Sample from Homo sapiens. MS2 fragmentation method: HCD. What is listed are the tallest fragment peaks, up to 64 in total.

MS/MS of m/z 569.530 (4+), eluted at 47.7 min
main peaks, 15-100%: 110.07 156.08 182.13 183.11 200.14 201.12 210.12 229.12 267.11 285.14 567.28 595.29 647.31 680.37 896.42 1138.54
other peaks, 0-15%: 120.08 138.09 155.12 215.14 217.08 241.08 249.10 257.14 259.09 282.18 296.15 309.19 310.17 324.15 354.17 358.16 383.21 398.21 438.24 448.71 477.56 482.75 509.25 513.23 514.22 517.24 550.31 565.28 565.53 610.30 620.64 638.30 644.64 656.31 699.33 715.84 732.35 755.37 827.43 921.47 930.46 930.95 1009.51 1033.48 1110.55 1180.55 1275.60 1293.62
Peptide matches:
* QVVEEIFHPERPDSVDIEH (0.90)
Chemical formula: C100H151N27O34; Monoisotopic mass: 2274.0917 Da; Explained intensity: 65%; Bonds covered: 6 of 18; Source protein: Sec1 family domain-containing protein 2 (SCFD2, Q8WU76); Residues: 578-596; Observed mass: 2274.091 Da; Order not shown by the fragments: Q1-F7, P9-D13, S14-V15, I17-E18
Peak labels: {"y1": 156.08, "y3": 398.21, "y4": 513.23, "y6": 699.33, "y11": 1293.62, "y11^2": 647.31, "y12^2": 715.84, "y12^3": 477.56, "y2-H2O": 267.11, "y11-H2O": 1275.60, "y11-H2O^2": 638.30, "b2-H2O": 210.12, "b3-H2O": 309.19, "b3-NH3": 310.17, "b4-H2O": 438.24, "b5-H2O": 567.28, "b6-H2O": 680.37, "b7-H2O": 827.43, "b8-H2O^2": 482.75, "b16-H2O^2": 930.46, "b16-NH3^2": 930.95, "a2": 200.14, "precursor-NH3^4": 565.28, "int(VE-CO)": 201.12, "int(VE)": 229.12, "int(EE-H2O)": 241.08, "int(EE)": 259.09, "int(VEE)": 358.16, "int(PER)": 383.21, "int(PERPD)": 595.29, "immonium H": 110.07, "immonium F": 120.08, "precursor-NH3^4 iso1": 565.53}